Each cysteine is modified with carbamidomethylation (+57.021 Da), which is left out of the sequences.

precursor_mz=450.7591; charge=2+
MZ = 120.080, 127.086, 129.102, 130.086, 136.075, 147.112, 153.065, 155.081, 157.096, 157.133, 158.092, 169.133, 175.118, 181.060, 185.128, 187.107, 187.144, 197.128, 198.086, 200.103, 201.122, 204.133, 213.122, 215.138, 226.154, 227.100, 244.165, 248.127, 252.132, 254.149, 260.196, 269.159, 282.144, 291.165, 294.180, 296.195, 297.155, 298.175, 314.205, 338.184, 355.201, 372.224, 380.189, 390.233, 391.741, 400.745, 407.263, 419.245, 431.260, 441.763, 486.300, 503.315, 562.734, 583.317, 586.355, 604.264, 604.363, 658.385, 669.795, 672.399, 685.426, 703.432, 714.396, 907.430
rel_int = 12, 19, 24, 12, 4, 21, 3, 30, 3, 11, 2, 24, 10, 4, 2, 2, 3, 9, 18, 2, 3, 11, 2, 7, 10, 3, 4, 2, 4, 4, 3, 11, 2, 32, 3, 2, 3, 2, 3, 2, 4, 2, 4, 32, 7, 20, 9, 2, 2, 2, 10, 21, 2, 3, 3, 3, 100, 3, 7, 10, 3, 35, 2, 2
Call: (+43.01)-GPVTIVSGK
Confidence: near certain, 99%
Alternative assignments: none close
Modifications: carbamylation on the N-terminus | Theoretical neutral mass: 899.5076 Da | Error: -4.4 ppm | Taxon: Homo sapiens
Labelled peaks:
147.112	y1
204.133	y2
291.165	y3
390.233	y4
503.315	y5
604.363	y6
703.432	y7
400.745	y8++
198.086	b2
297.155	b3
129.102	y1-H2O
130.086	y1-NH3
187.107	y2-NH3
372.224	y4-H2O
586.355	y6-H2O
685.426	y7-H2O
391.741	y8-H2O++
380.189	b4-H2O
269.159	a3
169.133	int PV-CO
187.144	int TI-CO
197.128	int PV
201.122	int VT
215.138	int TI
296.195	int VTI-H2O
298.175	int PVT
314.205	int VTI

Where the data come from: The analysed material came from Homo sapiens. Sample details: run type: fraction series; strain: HEK293; material: cells; dose: 1 mg peptide; fraction: 04. Proteins were cut into peptides with trypsin. Fragment ions were generated by HCD.